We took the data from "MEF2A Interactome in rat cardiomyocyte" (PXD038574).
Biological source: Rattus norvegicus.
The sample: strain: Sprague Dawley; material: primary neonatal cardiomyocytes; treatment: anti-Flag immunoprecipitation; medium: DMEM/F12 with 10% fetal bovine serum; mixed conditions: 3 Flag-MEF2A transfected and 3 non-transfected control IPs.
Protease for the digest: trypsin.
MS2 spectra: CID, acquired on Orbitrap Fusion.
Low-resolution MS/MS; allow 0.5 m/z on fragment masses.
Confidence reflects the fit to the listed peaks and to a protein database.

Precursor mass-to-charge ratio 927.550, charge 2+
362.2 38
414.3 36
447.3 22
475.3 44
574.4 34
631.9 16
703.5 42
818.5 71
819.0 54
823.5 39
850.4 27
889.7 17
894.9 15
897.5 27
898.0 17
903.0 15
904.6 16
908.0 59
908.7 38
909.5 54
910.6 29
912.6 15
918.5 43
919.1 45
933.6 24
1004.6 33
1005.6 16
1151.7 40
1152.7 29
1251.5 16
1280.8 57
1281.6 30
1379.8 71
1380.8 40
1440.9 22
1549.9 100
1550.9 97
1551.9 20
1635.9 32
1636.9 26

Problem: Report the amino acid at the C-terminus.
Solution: R = arginine.

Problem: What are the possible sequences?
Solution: (+304.21)-GIVEFASK(+304.21)PAAR
Match confidence: 0.99

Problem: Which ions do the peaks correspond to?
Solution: 414.3 y4, 933.6 y6, 1004.6 y7, 1151.7 y8, 1280.8 y9, 1379.8 y10, 362.2 b1, 475.3 b2, 574.4 b3, 703.5 b4, 850.4 b5, 1440.9 b8, 631.9 y9-H2O²⁺, 447.3 a2, 918.5 precursor-H2O²⁺, 1005.6 y7 13C, 1152.7 y8 13C, 1281.6 y9 13C, 1380.8 y10 13C

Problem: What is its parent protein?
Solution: Splicing factor proline and glutamine rich (Sfpq, A0ABZ3NND6), residues 427 to 438.

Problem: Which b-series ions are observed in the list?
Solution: b1, b2, b3, b4, b5 and b8.